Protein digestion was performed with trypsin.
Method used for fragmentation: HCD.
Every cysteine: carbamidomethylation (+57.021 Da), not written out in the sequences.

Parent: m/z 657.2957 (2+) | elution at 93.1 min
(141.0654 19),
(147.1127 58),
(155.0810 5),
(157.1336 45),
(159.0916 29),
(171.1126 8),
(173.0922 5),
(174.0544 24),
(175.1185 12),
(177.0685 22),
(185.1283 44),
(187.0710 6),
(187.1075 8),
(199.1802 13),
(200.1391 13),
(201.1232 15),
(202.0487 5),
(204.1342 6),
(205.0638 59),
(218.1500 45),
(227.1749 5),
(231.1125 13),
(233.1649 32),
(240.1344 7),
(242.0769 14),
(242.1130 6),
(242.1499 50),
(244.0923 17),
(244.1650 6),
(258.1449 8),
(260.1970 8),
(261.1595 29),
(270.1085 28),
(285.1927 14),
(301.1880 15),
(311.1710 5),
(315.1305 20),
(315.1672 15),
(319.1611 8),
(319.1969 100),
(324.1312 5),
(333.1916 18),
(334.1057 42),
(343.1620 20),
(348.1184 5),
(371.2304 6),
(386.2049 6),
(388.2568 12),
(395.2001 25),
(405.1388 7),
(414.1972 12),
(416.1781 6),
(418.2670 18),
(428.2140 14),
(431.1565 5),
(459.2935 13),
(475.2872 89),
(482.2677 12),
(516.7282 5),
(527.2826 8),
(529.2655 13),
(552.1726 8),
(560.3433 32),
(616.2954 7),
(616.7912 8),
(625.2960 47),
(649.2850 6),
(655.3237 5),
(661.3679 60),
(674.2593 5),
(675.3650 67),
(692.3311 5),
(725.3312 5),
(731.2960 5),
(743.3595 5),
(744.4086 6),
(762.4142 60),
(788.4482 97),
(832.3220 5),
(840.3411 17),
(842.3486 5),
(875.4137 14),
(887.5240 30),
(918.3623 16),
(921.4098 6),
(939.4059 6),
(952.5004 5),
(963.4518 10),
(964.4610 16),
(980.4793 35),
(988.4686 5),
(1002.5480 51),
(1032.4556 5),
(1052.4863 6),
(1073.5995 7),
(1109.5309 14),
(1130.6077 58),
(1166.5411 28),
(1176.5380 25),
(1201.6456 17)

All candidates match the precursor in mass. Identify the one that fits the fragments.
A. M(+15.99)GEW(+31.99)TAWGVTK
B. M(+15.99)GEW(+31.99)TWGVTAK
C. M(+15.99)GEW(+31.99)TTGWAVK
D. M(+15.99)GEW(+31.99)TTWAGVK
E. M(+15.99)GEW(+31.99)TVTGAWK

Answer B: M(+15.99)GEW(+31.99)TWGVTAK. b and y ions matched to peaks: 9 for A, 13 for B, 9 for C, 9 for D and 10 for E.

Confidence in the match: 0.90
Explained peaks: 147.1127 (y1) | 218.1500 (y2) | 319.1969 (y3) | 418.2670 (y4) | 475.2872 (y5) | 661.3679 (y6) | 762.4142 (y7) | 980.4793 (y8) | 1109.5309 (y9) | 1166.5411 (y10) | 205.0638 (b2) | 334.1057 (b3) | 552.1726 (b4) | 200.1391 (y2-H2O) | 201.1232 (y2-NH3) | 301.1880 (y3-H2O) | 744.4086 (y7-H2O) | 963.4518 (y8-NH3) | 141.0654 (b2-CH4SO) | 270.1085 (b3-CH4SO) | 832.3220 (b7-CH4SO) | 177.0685 (a2) | 625.2960 (parent-CH4SO++) | 240.1344 (int GVT-H2O) | 258.1449 (int GVT) | 405.1388 (int GEW(+31.99)) | 159.0916 (imm(W))